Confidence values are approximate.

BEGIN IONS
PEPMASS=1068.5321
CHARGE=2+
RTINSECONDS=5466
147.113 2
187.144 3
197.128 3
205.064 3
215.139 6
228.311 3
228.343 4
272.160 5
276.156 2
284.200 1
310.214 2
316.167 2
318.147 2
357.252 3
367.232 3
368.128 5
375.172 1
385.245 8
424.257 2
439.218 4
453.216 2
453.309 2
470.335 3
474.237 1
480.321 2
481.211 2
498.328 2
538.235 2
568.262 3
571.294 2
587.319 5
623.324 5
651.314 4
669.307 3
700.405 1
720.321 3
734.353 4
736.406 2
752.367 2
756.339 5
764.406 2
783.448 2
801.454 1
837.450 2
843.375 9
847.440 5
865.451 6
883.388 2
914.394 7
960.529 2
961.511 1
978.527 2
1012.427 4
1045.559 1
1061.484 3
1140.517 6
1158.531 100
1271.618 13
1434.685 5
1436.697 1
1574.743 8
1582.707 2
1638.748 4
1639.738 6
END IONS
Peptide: ITLGLGM[Oxidation]YIPFASSTEYEK
How sure: near certain
Formula: C98H150N20O31S
Monoisotopic mass: 2135.0497 Da
Precursor error: -0.0 ppm
Share of listed intensity explained: 77%
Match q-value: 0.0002
From protein: Outer membrane protein NMB0088 (NCTC10529_00074, A0AAX2J1U1)
Residues: 122-140
Protein's organism: Kingella kingae
Labelled peaks: 1158.531 (y10+), 1271.618 (y11+), 843.375 (y7+), 1574.743 (y14-CH4SO+), 385.245 (b4+), 1140.517 (y10-H2O+), 1639.738 (y14+ 13C), 215.139 (b2+), 865.451 (b8+), 1434.685 (y12+), 756.339 (y6+), 847.440 (b8-H2O+), 272.160 (int TLG), 368.128 (int GM[Oxidation]Y), 1638.748 (y14+), 439.218 (y3+), 205.064 (int GM[Oxidation]), 187.144 (a2+), 367.232 (b4-H2O+), 197.128 (b2-H2O+), 568.262 (y4+), 1061.484 (y9+), 357.252 (a4+), 669.307 (y5+), 470.335 (a5+), 147.113 (y1+), 481.211 (int LGM[Oxidation]Y), 316.167 (int PFA), 978.527 (b9+), 276.156 (y2+), 318.147 (int LGM[Oxidation]), 960.529 (b9-H2O+), 310.214 (b3-H2O+), 480.321 (b5-H2O+), 837.450 (a8+), 498.328 (b5+), 801.454 (b8-CH4SO+), 375.172 (int GLGM[Oxidation])

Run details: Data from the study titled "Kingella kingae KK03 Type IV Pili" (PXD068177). The analysed material came from Kingella kingae PYKK081. Digestion enzyme: trypsin. The instrument was Orbitrap Exploris 480.